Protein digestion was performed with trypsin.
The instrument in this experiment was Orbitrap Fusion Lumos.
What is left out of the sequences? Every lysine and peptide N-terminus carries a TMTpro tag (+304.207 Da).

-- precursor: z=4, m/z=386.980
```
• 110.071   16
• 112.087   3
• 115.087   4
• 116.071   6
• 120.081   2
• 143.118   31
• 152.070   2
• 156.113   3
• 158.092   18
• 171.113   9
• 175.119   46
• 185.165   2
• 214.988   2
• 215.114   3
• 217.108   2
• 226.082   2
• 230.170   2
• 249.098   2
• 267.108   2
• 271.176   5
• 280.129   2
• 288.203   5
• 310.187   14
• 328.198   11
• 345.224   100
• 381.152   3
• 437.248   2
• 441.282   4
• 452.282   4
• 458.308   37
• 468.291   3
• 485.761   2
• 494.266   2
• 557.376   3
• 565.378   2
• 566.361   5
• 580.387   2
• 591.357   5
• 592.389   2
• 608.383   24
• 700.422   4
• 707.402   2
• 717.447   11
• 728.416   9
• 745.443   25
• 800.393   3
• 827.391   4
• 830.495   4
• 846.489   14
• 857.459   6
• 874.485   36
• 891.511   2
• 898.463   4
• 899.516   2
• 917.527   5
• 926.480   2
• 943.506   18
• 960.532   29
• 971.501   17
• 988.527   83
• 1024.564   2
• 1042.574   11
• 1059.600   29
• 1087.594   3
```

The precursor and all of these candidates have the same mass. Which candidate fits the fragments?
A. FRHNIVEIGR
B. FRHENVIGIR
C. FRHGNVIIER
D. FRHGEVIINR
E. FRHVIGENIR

Candidate B, FRHENVIGIR.

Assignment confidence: high
What each peak is: 110.071 is imm(H) | 112.087 is imm(R-NH3) | 120.081 is imm(F) | 143.118 is int. IG-CO | 158.092 is y1-NH3 | 171.113 is int. IG | 175.119 is y1 | 249.098 is int. HE-H2O | 267.108 is int. HE | 271.176 is y2-NH3 | 288.203 is y2 | 328.198 is y3-NH3 | 345.224 is y3 | 381.152 is int. HEN | 441.282 is y4-NH3 | 452.282 is b1 | 458.308 is y4 | 485.761 is b5-H2O++ | 557.376 is y5 | 580.387 is a2 | 591.357 is b2-NH3 | 608.383 is b2 | 717.447 is a3 | 728.416 is b3-NH3 | 745.443 is b3 | 846.489 is a4 | 857.459 is b4-NH3 | 874.485 is b4 | 960.532 is a5 | 971.501 is b5-NH3 | 988.527 is b5 | 1059.600 is a6 | 1087.594 is b6